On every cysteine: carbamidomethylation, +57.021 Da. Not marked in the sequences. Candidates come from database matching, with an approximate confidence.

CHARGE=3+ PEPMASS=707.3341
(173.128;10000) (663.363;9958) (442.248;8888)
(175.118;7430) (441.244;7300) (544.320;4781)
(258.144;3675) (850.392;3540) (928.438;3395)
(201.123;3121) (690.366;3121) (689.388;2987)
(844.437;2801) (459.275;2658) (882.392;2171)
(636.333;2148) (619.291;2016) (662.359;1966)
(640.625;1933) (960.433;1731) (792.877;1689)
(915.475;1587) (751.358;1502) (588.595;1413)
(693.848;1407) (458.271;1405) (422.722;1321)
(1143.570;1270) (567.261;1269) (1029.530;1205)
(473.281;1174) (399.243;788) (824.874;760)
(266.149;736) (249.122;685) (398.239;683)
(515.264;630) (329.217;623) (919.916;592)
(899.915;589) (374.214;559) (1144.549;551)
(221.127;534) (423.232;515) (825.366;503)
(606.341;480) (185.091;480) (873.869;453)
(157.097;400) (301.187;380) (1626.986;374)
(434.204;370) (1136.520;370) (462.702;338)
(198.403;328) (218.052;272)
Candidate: SLGVDM(+15.99)DDKNNAHYAVQAR (0.99)
Modifications: oxidation on M6; Theoretical neutral mass: 2118.9753 Da; Error: +2.5 ppm; Explained intensity: 53%; Bond coverage: 15 of 18; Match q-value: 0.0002; From protein: GTP-binding protein 4 (Gtpbp4, Q99ME9); Protein positions: 526-544; Neutral mass: 2118.980 Da
Fragment assignments: GV internal 157.097; a2 173.128; y1 175.118; b2 201.123; b3 258.144; y3 374.214; y7^2 422.722; y4 473.281; y9^2 515.264; y5 544.320; y11^2 636.333; y17^3 640.625; y12^2 693.848; y13^2 751.358; y14-CH4SO^2 792.877; y14^2 824.874; y7 844.437; y15-CH4SO^2 850.392; y15-NH3^2 873.869; y15^2 882.392; y8 915.475; y17-CH4SO^2 928.438; y17^2 960.433; y9 1029.530; y10 1143.570

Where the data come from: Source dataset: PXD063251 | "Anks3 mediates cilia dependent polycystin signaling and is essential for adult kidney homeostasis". Sample source (organism): Mus musculus. Proteolysis: trypsin. Instrument | Q Exactive Plus.